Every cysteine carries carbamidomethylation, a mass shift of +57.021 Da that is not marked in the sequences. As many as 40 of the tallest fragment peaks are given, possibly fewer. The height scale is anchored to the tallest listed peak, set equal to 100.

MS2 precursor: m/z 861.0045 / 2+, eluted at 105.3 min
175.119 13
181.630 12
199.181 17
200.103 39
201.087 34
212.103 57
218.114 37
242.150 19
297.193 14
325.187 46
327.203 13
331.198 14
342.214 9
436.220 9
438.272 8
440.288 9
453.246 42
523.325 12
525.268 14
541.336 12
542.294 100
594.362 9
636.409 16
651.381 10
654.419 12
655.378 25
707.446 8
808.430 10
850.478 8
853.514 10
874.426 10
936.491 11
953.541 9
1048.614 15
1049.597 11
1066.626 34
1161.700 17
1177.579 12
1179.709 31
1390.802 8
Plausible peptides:
#1 LLGGVTIAQGGVLPNIQA (fairly high)
Calculated monoisotopic mass: 1719.9883 Da
Intensity explained: 83%
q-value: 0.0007
Neutral mass: 1719.994 Da
Cleavage: one end was not made by the enzyme
Fragment matches: y5 = 542.294, PN internal = 212.103, LPN internal = 325.187, PNIQ internal = 453.246, y2-H2O = 200.103, y2 = 218.114, b12 = 1066.626, y2-NH3 = 201.087, b13 = 1179.709, y6 = 655.378, IQ internal = 242.150, b13-H2O = 1161.700, a2 = 199.181, b7-H2O = 636.409, b12-H2O = 1048.614, y3 = 331.198, y5-NH3 = 525.268, LGGV internal = 327.203, b7 = 654.419, b6 = 541.336, b6-H2O = 523.325, b12-NH3 = 1049.597, b9 = 853.514, b5 = 440.288, LPNI internal = 438.272, b15 = 1390.802, b8-H2O = 707.446

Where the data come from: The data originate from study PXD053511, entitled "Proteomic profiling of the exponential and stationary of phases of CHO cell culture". Taxon: Cricetulus griseus. Digestion enzyme: trypsin. The spectra come from Orbitrap Eclipse, and fragmentation was by HCD.